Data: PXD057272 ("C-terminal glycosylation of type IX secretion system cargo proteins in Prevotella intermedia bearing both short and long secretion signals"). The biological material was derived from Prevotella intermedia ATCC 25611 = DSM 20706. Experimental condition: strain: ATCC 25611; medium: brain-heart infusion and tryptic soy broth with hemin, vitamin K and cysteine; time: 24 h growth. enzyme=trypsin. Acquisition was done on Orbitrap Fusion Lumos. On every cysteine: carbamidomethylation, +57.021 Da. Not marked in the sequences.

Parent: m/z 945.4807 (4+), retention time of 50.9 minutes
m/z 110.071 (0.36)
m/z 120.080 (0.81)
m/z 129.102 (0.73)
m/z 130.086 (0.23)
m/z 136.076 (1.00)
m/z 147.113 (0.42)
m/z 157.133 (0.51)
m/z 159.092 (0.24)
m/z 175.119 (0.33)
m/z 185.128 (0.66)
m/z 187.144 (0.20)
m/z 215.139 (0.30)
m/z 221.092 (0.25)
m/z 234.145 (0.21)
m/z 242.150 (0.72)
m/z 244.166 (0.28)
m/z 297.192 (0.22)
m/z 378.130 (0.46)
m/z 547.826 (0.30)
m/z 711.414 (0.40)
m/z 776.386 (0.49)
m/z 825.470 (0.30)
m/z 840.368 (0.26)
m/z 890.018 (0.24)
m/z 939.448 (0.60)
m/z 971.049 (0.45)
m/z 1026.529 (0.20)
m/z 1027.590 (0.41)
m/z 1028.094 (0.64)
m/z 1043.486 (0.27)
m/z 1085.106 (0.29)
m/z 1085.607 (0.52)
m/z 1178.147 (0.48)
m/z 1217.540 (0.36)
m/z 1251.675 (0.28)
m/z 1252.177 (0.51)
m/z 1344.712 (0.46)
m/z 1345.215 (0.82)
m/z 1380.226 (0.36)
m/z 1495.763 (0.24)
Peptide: LAGMTGTASTEAGEFWDIYKLDVVEIPTNRPIQR
P(correct): 0.90
Modified residues: none
Monoisotopic mass: 3777.9036 Da
Matched intensity: 62%
Bonds covered: 13 of 33
Organism: Prevotella intermedia
Observed mass: 3777.894 Da
Interpreted peaks: y1 175.12, y9(2+) 547.83, y12(2+) 711.41, y14(2+) 825.47, y16(2+) 971.05, y17(2+) 1027.59, y18(2+) 1085.11, y19(2+) 1178.15, y20(2+) 1251.68, y22(2+) 1344.71, y23(2+) 1380.23, b2 185.13, b3 242.15, a2 157.13, immonium F 120.08, immonium Y 136.08, immonium W 159.09, y17(2+)+i 1028.09, y18(2+)+i 1085.61, y20(2+)+i 1252.18, y22(2+)+i 1345.22